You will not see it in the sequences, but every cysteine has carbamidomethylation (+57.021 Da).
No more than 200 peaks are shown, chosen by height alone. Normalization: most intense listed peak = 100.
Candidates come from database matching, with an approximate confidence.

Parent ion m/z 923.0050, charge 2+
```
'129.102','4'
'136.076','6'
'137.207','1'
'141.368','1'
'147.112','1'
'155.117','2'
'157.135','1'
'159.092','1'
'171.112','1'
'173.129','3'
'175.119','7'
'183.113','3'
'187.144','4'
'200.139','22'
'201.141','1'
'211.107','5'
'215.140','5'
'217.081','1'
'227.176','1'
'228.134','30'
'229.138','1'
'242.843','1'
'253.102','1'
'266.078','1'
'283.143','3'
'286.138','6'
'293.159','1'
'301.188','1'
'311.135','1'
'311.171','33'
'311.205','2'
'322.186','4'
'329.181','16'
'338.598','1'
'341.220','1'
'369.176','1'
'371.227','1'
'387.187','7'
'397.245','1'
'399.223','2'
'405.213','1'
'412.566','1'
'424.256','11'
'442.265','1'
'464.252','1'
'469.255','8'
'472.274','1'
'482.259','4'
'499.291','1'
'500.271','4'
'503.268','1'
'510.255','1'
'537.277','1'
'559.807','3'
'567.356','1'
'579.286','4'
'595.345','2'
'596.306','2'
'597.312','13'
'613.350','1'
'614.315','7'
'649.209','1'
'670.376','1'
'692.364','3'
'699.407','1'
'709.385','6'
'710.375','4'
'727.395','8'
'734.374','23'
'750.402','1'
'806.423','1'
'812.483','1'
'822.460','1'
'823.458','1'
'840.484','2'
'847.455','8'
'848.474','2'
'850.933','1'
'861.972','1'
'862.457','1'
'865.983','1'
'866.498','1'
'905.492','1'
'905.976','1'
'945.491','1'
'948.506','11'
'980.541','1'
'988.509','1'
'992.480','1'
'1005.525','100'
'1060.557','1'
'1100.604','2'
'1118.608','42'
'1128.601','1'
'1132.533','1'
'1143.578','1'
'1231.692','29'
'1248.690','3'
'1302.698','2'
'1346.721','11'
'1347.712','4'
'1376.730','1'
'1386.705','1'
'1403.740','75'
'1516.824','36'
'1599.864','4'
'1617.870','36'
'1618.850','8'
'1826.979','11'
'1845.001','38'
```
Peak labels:
175.119	y1
322.186	y2
469.255	y3
597.312	y4
734.374	y5
847.455	y6
948.506	y7
1005.525	y8
503.268	y8++
1118.608	y9
559.807	y9++
1231.692	y10
1346.721	y11
1403.740	y12
1516.824	y13
1617.870	y14
865.983	y15++
228.134	b2
329.181	b3
442.265	b4
499.291	b5
614.315	b6
727.395	b7
840.484	b8
1248.690	b12
988.509	y8-NH3
1100.604	y9-H2O
1386.705	y12-NH3
750.402	y13-NH3++
1599.864	y14-H2O
211.107	b2-NH3
311.171	b3-H2O
424.256	b4-H2O
482.259	b5-NH3
596.306	b6-H2O
709.385	b7-H2O
710.375	b7-NH3
823.458	b8-NH3
980.541	b10-H2O
200.139	a2
301.188	a3
699.407	a7
812.483	a8
1845.001	precursor
171.112	internal LG
187.144	internal LT-CO
215.140	internal LT
227.176	internal LI
286.138	internal LGD
387.187	internal TLGD
399.223	internal LGDL
201.141	a2 M+1
229.138	b2 M+1
Top candidate: NLTLGDLIGTLHQFFR, 0.99
Mods: none
Calculated mass: 1843.9945 Da
Error: +0.5 ppm
Matched intensity: 86%
Measured neutral mass: 1843.995 Da

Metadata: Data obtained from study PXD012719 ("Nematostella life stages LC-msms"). Sample from Nematostella vectensis. The enzyme used for digestion was trypsin. Acquired on Q Exactive. Processing: isotope clusters collapsed and converted to charge 1; other peaks left as measured.